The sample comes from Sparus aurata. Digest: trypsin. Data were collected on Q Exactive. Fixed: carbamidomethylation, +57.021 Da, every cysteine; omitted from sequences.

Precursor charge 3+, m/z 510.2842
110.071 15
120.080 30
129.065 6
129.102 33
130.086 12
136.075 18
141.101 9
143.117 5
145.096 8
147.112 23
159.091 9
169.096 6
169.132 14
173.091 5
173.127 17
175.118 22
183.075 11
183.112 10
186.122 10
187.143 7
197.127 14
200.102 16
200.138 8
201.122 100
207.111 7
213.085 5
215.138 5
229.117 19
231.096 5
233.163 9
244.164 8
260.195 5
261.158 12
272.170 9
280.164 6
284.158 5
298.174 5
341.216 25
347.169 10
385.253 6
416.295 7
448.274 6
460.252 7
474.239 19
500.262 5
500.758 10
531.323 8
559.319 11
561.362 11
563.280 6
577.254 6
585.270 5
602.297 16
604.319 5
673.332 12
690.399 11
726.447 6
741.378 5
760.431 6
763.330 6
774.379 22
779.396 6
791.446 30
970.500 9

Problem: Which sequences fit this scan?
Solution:
1. AQFLVPVTAQGQNR (highly likely)

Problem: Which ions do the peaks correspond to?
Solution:
Imm-F: 120.080
y1: 175.118
b2-NH3: 183.075
b2: 200.102
internal-PVT-H2O: 280.164
internal-PVT: 298.174
b3: 347.169
b4: 460.252
y4: 474.239
a5: 531.323
b5: 559.319
y5-NH3: 585.270
y5: 602.297
y6: 673.332
y7: 774.379
y9: 970.500

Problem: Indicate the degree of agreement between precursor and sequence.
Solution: Error in ppm: +9.8 (calculated m/z 510.2792).

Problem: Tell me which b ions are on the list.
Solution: b2, b3, b4 and b5.

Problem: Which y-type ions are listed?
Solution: y1, y4, y5, y6, y7 and y9.

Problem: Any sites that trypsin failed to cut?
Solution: Zero.